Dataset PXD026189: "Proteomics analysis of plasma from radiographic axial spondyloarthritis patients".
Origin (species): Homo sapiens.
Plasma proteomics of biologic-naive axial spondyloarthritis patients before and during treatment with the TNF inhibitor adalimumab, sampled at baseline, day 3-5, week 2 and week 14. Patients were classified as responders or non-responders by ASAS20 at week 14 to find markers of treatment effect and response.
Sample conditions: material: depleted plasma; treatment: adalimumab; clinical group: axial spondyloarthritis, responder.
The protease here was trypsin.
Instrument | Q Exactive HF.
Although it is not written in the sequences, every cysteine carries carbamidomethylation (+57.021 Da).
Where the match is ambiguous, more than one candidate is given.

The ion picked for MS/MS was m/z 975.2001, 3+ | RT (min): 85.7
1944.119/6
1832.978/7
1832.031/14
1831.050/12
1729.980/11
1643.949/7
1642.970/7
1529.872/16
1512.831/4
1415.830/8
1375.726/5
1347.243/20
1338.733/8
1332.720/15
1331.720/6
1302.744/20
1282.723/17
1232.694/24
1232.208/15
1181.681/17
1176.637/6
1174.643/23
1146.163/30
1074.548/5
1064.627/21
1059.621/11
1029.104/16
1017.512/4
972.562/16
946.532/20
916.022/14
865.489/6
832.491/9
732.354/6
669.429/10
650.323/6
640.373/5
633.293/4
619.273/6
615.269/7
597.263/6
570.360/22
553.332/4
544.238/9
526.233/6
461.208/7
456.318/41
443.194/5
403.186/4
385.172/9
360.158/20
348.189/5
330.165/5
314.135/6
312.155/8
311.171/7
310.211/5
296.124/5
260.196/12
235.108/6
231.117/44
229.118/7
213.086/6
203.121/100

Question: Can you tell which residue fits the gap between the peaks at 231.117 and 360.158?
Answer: The gap comes to 129.041. The residue that fits is glutamate (E), residue mass 129.043.

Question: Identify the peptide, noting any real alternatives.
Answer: MVETTAYALLTSLNLKDINYVNPVIK 99%

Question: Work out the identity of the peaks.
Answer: 203.121 [a2] | 231.117 [b2] | 456.318 [y4] | 1146.163 [y20 2+] | 1174.643 [y10] | 570.360 [y5] | 1064.627 [y19 2+] | 946.532 [y8] | 360.158 [b3] | 1302.744 [y11] | 1347.243 [y24 2+] | 1282.723 [y23 2+] | 1181.681 [y21 2+] | 1529.872 [y13] | 1029.104 [y18 2+] | 972.562 [y17 2+] | 1332.720 [b24 2+] | 1232.208 [y22 2+] | 916.022 [y16 2+] | 1831.050 [y16] | 260.196 [y2] | 1729.980 [y15] | 1059.621 [y9] | 669.429 [y6] | 832.491 [y7] | 544.238 [b5-H2O] | 1415.830 [y12] | 1338.733 [y24-NH3 2+] | 312.155 [internal VET-H2O] | 461.208 [b4] | 1642.970 [y14] | 229.118 [internal VE] | 311.171 [internal VNP] | 1944.119 [y17] | 235.108 [internal AY] | 865.489 [y15 2+] | 310.211 [internal PVI] | 330.165 [internal VET] | 348.189 [internal YAL] | 443.194 [b4-H2O] | 633.293 [b6] | 553.332 [y5-NH3] | 1512.831 [y13-NH3]

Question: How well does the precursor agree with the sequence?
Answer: From the calculated m/z, 975.1998, an error of +0.3 ppm follows.

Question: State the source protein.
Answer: Complement C5 (C5, P01031), residues 1247 to 1272.

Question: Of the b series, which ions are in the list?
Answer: b2, b3, b4, b6 and b24.